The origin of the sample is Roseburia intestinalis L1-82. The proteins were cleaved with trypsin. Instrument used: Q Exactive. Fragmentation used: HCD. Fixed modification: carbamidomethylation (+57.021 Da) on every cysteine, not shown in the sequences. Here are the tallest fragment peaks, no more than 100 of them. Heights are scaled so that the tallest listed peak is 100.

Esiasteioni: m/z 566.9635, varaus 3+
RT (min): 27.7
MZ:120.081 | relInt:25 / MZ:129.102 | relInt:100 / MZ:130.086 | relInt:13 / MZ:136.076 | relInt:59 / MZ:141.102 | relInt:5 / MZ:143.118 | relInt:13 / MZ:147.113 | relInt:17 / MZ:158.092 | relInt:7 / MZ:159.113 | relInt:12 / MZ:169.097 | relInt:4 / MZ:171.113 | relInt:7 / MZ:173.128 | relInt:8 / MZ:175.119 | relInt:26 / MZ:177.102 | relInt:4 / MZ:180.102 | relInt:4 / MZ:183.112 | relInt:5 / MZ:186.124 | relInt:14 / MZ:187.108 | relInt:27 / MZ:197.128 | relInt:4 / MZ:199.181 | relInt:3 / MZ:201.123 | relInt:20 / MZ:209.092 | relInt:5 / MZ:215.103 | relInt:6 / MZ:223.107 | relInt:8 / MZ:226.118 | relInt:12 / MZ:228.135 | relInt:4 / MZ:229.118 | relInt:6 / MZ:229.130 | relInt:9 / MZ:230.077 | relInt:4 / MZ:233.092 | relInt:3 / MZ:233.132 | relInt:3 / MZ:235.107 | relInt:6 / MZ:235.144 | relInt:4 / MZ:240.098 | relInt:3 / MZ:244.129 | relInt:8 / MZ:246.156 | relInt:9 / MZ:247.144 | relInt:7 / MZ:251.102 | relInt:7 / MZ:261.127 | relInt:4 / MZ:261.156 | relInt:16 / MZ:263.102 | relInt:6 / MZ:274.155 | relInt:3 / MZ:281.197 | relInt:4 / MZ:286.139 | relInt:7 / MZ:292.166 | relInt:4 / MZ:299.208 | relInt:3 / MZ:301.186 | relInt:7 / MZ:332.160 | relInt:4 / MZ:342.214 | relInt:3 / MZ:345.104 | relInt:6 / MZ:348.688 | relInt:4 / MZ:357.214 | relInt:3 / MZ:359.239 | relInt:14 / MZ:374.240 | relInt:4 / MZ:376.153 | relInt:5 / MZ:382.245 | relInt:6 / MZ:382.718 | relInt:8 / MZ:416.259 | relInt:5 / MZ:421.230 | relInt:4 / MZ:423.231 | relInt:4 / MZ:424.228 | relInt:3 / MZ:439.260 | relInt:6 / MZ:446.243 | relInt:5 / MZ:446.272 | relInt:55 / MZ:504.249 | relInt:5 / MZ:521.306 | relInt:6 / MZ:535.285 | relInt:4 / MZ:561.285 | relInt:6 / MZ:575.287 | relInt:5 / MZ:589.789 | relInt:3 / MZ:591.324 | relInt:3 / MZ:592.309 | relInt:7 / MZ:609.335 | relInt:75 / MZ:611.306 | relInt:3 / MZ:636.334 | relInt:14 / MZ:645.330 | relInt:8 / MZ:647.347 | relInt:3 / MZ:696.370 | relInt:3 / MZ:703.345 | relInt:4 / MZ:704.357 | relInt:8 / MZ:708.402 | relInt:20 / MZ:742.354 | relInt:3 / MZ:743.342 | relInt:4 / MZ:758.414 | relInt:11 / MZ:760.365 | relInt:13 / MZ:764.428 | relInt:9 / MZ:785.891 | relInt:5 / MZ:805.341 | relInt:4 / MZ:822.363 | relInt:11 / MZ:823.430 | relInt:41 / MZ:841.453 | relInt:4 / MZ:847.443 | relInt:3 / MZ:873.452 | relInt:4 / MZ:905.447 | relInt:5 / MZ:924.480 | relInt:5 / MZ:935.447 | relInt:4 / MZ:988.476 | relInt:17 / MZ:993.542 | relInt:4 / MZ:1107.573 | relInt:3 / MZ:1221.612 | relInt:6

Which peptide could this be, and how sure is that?
KYSVNDDIKDFLNK (99%)

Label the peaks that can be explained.
120.081,imm F
129.102,y(1)-18
130.086,y(1)-17
136.076,imm Y
147.113,y(1)
244.129,y(2)-17
261.156,y(2)
274.155,b(2)-18
292.166,b(2)
345.104,int. NDD
357.214,y(3)-17
374.240,y(3)
382.718,y(6)(2+)
439.260,y(7)(2+)
521.306,y(4)
561.285,prec-17(3+)
575.287,b(5)-17
589.789,b(10)(2+)
592.309,b(5)
611.306,y(10)(2+)
636.334,y(5)
704.357,y(12)(2+)
764.428,y(6)
785.891,y(13)(2+)
805.341,b(7)-17
822.363,b(7)
935.447,b(8)
1107.573,y(9)
1221.612,y(10)
Apparently also in the isolation window: GKLM(ox)EQGIDVYSLAR, 3+, precursor 565.97. Ions: y(1) 175.119, b(2) 186.124, y(2) 246.156, b(3) 299.208, y(3) 359.239, b(4) 446.243, y(4) 446.272, y(5) 609.335, b(6) 703.345, y(6) 708.402, b(7) 760.365, y(7) 823.430, b(8) 873.452, b(9) 988.476, y(9) 993.542